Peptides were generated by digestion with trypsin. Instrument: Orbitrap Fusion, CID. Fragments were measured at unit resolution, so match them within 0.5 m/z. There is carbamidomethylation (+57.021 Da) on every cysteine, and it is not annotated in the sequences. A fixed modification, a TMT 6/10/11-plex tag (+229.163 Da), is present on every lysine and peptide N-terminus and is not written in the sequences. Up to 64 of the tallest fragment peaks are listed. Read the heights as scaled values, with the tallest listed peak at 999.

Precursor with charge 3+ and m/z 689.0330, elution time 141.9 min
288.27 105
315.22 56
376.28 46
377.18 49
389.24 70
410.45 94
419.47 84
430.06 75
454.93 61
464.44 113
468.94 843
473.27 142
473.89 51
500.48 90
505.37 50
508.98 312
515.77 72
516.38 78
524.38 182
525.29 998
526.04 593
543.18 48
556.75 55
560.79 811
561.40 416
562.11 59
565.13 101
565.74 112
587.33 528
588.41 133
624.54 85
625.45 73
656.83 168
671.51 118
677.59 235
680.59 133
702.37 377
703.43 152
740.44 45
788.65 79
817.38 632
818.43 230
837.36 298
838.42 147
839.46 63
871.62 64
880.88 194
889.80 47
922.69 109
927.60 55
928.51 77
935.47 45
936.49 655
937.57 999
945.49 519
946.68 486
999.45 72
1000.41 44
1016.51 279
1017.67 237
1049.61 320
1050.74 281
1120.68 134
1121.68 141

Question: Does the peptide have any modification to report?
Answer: No, nothing to report.

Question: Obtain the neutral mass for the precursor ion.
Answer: M = (m/z − 1.00728) × 3 = 2064.077 Da.

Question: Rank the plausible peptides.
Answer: FFPTDVLAQDDPTTLR (firm, 99%)

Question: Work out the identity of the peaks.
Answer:
288.27: y2+ +LR
389.24: y3+ +T
587.33: y5+ +PT
702.37: y6+ +D
817.38: y7+ +D
945.49: y8+ +Q
1016.51: y9+ +A
508.98: y9++
565.74: y10++ +L
377.18: b1+ +F
524.38: b2+ +F
837.36: b5+ +PTD
936.49: b6+ +V
468.94: b6++
1049.61: b7+ +L
525.29: b7++
1120.68: b8+ +A
560.79: b8++
928.51: y8-NH3+
464.44: y8-H2O++
999.45: y9-NH3+
473.27: y8++ or y4-NH3+
588.41: y5+ M+1
703.43: y6+ M+1
818.43: y7+ M+1
838.42: b5+ M+1
1000.41: y9-NH3+ M+1

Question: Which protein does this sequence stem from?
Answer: E3 ubiquitin-protein ligase (PAPYR_3188, A0ABQ8UN07), residues 3517 to 3532.

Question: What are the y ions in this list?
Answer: y2, y3, y5, y6, y7, y8, y9 and y10.